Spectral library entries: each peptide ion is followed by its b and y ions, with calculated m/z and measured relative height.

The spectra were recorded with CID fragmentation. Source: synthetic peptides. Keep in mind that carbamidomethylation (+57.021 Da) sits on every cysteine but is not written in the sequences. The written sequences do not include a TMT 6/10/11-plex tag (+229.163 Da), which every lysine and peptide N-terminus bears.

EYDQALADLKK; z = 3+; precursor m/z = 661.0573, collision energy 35
359.213 6% = b1, 367.270 3% = y2^2+, 376.276 11% = y1, 423.812 100% = y3^2+, 481.326 9% = y4^2+, 516.845 6% = y5^2+, 522.276 3% = b2, 573.387 6% = y6^2+, 608.905 11% = y7^2+, 637.303 37% = b3
672.934 25% = y8^2+, 730.448 6% = y9^2+, 733.534 5% = y2, 765.362 6% = b4, 803.448 14% = b10^2+, 811.980 18% = y10^2+, 836.399 11% = b5, 846.618 5% = y3, 949.483 6% = b6, 961.645 6% = y4
1020.520 5% = b7, 1032.682 4% = y5, 1135.547 37% = b8, 1145.766 2% = y6, 1248.631 1% = b9

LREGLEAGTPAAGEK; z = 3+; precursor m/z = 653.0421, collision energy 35
314.703 2% = b3^2+, 343.254 2% = b1, 376.276 23% = y1, 399.755 3% = b5^2+, 401.237 49% = y6^2+, 451.761 3% = y7^2+, 464.277 25% = b6^2+, 499.795 10% = b7^2+, 505.318 13% = y2, 528.306 18% = b8^2+
562.340 75% = y3, 578.830 100% = b9^2+, 580.311 1% = y10^2+, 627.356 9% = b10^2+, 628.398 3% = b3, 633.377 62% = y4, 636.854 1% = y11^2+, 662.875 39% = b11^2+, 685.419 1% = b4, 698.393 59% = b12^2+
704.414 25% = y5, 726.904 14% = b13^2+, 791.425 20% = b14^2+, 798.503 2% = b5, 801.467 93% = y6, 807.936 2% = y14^2+, 902.514 18% = y7, 927.546 6% = b6, 959.536 5% = y8, 998.583 5% = b7
1030.573 8% = y9, 1055.605 6% = b8, 1156.652 39% = b9, 1329.721 1% = y12

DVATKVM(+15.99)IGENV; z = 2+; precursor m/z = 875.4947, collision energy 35
345.197 51% = b1, 418.193 4% = y4, 444.266 25% = b2, 515.303 28% = b3, 531.277 9% = y5, 536.842 72% = b6^2+, 610.360 87% = b7^2+, 616.350 11% = b4, 653.866 4% = y10^2+, 666.902 98% = b8^2+
678.313 8% = y6, 695.412 28% = b9^2+, 703.400 2% = y11^2+, 759.934 100% = b10^2+, 777.381 8% = y7, 816.955 81% = b11^2+, 973.608 38% = b5, 1072.677 58% = b6, 1134.639 9% = y8, 1219.712 17% = b7
1235.687 13% = y9, 1306.724 17% = y10, 1332.796 4% = b8, 1389.818 2% = b9, 1405.792 21% = y11, 1518.860 2% = b10

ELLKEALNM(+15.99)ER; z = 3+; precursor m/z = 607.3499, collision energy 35
472.297 33% = b2, 536.344 67% = b5^2+, 571.863 67% = b6^2+, 628.405 33% = b7^2+, 685.426 67% = b8^2+, 823.465 100% = b10^2+

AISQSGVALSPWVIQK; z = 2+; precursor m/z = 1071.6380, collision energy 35
301.207 5% = b1, 376.276 36% = y1, 414.291 17% = b2, 501.323 11% = b3, 504.334 31% = y2, 600.371 2% = y8^2+, 617.418 56% = y3, 629.382 31% = b4, 685.424 6% = y10^2+, 716.414 26% = b5
757.451 3% = y12^2+, 773.435 47% = b6, 864.996 1% = y14^2+, 872.504 62% = b7, 902.566 41% = y5, 943.541 100% = b8, 999.619 83% = y6, 1056.625 90% = b9, 1086.651 89% = y7, 1143.657 81% = b10
1199.735 36% = y8, 1240.710 12% = b11, 1270.772 66% = y9, 1369.840 17% = y10, 1426.789 15% = b12, 1513.894 25% = y12, 1525.858 12% = b13, 1638.942 8% = b14, 1641.953 14% = y13, 1728.985 20% = y14
1767.000 13% = b15, 1842.069 5% = y15

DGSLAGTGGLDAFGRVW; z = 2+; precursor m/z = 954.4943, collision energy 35
345.197 23% = b1, 402.219 4% = b2, 460.267 1% = y3, 489.251 17% = b3, 517.288 4% = y4, 602.335 22% = b4, 653.831 1% = y13^2+, 664.357 5% = y5, 673.372 28% = b5, 730.393 10% = b6
735.394 100% = y6, 782.399 3% = y16^2+, 802.915 75% = b15^2+, 831.441 16% = b7, 850.421 6% = y7, 852.449 34% = b16^2+, 888.462 8% = b8, 1020.526 3% = y9, 1058.568 8% = b10, 1077.548 11% = y10
1173.595 65% = b11, 1178.595 4% = y11, 1235.617 12% = y12, 1244.632 6% = b12, 1306.654 6% = y13, 1391.700 3% = b13, 1419.738 3% = y14, 1448.722 1% = b14, 1563.791 8% = y16